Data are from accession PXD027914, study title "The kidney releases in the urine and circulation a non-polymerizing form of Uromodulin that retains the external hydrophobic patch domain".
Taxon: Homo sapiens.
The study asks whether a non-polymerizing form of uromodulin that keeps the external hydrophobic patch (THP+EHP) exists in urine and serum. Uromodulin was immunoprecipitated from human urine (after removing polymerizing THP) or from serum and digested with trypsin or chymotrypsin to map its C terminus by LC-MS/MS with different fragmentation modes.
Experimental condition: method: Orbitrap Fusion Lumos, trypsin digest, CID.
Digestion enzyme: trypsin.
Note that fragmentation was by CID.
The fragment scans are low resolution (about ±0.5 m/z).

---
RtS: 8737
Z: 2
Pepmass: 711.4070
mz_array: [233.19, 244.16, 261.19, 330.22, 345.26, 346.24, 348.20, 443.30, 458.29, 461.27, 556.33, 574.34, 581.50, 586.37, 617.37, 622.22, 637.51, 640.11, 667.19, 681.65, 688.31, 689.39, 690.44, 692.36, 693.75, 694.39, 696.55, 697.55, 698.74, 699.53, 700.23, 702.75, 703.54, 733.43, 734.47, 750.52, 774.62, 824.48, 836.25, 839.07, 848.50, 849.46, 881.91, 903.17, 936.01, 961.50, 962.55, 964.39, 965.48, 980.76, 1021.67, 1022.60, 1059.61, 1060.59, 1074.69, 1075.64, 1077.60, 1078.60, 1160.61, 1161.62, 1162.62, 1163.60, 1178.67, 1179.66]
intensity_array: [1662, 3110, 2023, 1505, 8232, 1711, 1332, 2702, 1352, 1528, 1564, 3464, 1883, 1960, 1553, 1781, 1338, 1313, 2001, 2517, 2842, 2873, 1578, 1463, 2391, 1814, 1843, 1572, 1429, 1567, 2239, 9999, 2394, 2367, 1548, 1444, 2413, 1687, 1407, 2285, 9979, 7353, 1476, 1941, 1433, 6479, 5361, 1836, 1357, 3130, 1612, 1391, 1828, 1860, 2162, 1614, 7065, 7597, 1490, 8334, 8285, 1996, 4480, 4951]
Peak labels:
ion	m/z
y2+ +PK	244.16
y3+ +T	345.26
y4+ +I	458.29
y5+ +Q	586.37
y6+ +F	733.43
y7+ +D	848.50
y8+ +L	961.50
y9+ +L	1074.69
y10+ +S	1161.62
y10++	581.50
b2+ +FL	261.19
b3+ +S	348.20
b4+ +L	461.27
b5+ +L	574.34
b6+ +D	689.39
b8+ +FQ	964.39
b9+ +I	1077.60
b10+ +T	1178.67
b3-H2O+	330.22
b4-H2O+	443.30
b5-H2O+	556.33
b9-H2O+	1059.61
b9-NH3+	1060.59
b10-H2O+	1160.61
a2+	233.19
precursor-H2O++	702.75
b6+ M+1	690.44
b8+ M+1	965.48
y9+ M+1	1075.64
Suggested sequence: FLSLLDFQITPK, probability 99%
Modified residues: none
Formula: C69H108N14O18
Monoisotopic mass: 1420.7966 Da
Precursor error: +2.0 ppm
Explained intensity: 52%
Bond coverage: 9 of 11
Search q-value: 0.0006
Protein match: Cholesteryl ester transfer protein (CETP, P11597)
Measured neutral mass: 1420.799 Da
Specificity: one end was not made by the enzyme
Order taken from the database: F1-L2, P11-K12